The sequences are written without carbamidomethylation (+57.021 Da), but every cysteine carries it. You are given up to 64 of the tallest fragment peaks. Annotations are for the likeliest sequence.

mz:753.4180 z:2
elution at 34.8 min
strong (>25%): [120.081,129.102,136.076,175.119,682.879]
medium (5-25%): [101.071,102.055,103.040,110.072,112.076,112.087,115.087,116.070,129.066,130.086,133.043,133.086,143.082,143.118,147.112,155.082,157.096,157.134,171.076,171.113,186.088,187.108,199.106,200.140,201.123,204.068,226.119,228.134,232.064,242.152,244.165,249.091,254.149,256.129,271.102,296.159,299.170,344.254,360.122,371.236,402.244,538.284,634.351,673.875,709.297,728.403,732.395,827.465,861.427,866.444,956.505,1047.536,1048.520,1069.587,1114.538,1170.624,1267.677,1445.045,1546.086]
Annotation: imm. Q (101.071) | imm. E (102.055) | imm. R-NH3 (112.087) | y1 (175.119) | internal-PPT (296.159) | y3 (371.236) | internal-PPTLE (538.284) | y11 2+ (634.351) | y12-H2O 2+ (673.875) | y12 2+ (682.879) | y6 (728.403) | y7 (827.465) | y8 (956.505) | y9 (1069.587) | y10 (1170.624) | y11 (1267.677)
Possible identities:
1. [Acetyl]-VPPTLEVTQQPVR, 99%
PTMs: acetylation on the N-terminus | Precursor mass error: -2.3 ppm | Matched intensity: 40% | Bonds covered: 9 of 12 | Measured neutral mass: 1504.821 Da

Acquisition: The analysed material came from Homo sapiens. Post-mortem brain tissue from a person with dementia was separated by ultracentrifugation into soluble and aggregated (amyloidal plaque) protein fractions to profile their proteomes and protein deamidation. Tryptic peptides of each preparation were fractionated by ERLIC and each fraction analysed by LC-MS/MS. Conditions of this sample: run type: fraction series; material: post-mortem brain tissue; clinical group: dementia; fraction: ERLIC fraction 07. Digestion of the proteins employed trypsin. MS2 fragmentation method: HCD.